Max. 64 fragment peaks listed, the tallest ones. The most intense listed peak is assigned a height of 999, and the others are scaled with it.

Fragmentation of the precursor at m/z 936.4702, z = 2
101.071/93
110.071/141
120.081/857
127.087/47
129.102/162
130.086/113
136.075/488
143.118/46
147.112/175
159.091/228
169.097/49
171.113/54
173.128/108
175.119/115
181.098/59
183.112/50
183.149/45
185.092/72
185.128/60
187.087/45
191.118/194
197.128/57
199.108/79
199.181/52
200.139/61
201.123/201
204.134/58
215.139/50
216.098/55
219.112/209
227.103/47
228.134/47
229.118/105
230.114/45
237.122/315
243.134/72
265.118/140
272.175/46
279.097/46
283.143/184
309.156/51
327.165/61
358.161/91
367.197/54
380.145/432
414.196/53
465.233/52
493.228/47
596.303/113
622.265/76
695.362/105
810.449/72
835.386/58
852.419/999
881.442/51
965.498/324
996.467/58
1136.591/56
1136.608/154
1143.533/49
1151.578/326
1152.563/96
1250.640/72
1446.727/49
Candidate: TYDIEVWLPSQTTYR, probable
PTMs: none | Explained intensity: 53% | Cleavages seen: 8 of 14 | Residues whose order the peaks leave open: T1-Y2, P9-Y14
Peaks accounted for: {"imm Q": 101.071, "imm Y": 136.075, "imm W": 159.091, "y(1)": 175.119, "PS internal": 185.092, "DI-CO internal": 201.123, "IE-CO internal": 215.139, "SQ internal": 216.098, "DI internal": 229.118, "QT internal": 230.114, "a(2)": 237.122, "IE internal": 243.134, "b(2)": 265.118, "YD internal": 279.097, "DIE internal": 358.161, "b(3)": 380.145, "PSQT internal": 414.196, "a(4)": 465.233, "b(4)": 493.228, "b(5)": 622.265, "y(7)-NH3": 835.386, "y(7)": 852.419, "y(8)": 965.498, "y(9)": 1151.578, "y(10)": 1250.640}

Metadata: The digest was prepared with trypsin. Measured on Q Exactive. Fragment peaks have been charge-reduced to 1+ wherever their charge could be determined.